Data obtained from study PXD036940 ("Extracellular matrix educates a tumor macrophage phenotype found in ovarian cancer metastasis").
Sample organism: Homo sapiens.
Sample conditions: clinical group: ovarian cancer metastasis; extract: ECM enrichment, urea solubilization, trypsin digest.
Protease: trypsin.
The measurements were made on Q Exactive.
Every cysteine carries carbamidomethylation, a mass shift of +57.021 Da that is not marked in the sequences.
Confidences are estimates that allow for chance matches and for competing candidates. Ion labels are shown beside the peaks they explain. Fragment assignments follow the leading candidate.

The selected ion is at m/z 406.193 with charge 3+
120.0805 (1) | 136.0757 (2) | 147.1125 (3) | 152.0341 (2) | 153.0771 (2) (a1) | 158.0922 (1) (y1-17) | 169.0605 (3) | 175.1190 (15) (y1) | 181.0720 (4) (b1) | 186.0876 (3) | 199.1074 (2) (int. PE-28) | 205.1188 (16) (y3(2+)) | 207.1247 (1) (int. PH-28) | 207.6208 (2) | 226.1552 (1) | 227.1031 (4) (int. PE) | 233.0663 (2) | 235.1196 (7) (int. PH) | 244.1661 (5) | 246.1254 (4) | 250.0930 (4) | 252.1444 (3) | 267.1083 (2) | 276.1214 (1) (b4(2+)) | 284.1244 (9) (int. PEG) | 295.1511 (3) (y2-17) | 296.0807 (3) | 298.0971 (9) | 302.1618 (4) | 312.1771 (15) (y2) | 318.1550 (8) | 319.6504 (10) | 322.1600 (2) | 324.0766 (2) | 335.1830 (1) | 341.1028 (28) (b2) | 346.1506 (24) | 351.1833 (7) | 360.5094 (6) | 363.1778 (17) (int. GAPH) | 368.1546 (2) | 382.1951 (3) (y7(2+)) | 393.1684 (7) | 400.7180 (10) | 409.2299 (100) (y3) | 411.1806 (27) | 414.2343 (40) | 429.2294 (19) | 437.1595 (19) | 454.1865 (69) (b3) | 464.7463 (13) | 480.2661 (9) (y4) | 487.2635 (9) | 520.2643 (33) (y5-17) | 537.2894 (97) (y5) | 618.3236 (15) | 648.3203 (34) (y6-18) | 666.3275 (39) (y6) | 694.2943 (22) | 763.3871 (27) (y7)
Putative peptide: [+43.0058]-HCLPEGAPHR
Chance of being right: 0.90
Modified residues: carbamylation on the N-terminus; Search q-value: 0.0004; Source protein: Nidogen-2 (NID2, Q14112); Position in protein: 522-531; Measured neutral mass: 1215.557 Da